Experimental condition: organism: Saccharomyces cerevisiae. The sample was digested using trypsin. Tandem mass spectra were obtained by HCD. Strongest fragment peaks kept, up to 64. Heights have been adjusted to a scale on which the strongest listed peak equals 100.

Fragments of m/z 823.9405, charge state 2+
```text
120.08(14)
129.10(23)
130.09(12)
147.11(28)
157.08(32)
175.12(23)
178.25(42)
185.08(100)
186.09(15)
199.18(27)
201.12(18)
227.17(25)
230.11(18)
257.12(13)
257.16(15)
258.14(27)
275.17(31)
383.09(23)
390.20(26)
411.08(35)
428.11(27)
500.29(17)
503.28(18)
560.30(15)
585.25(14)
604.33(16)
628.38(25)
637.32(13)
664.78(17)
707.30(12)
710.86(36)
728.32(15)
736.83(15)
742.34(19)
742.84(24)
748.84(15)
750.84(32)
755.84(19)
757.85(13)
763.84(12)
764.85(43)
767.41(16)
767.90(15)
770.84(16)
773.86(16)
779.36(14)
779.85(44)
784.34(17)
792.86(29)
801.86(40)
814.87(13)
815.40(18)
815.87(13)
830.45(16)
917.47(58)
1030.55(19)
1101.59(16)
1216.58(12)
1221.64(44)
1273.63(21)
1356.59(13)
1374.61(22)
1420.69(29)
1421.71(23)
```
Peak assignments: 120.08: immonium F, 175.12: y1, 199.18: a2, 227.17: b2, 500.29: y4, 628.38: y5, 637.32: y12++, 710.86: y13++, 767.41: y14++, 830.45: y7, 917.47: y8, 1030.55: y9, 1101.59: y10, 1273.63: y12, 1420.69: y13
First choice: ILFGDAISSDKPIDR
Confidence: high, 99%
Modified residues: none; Calculated mass: 1645.8675 Da; Intensity explained: 24%; Bonds covered: 10 of 14; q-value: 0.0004; Cleavage: one end was not made by the enzyme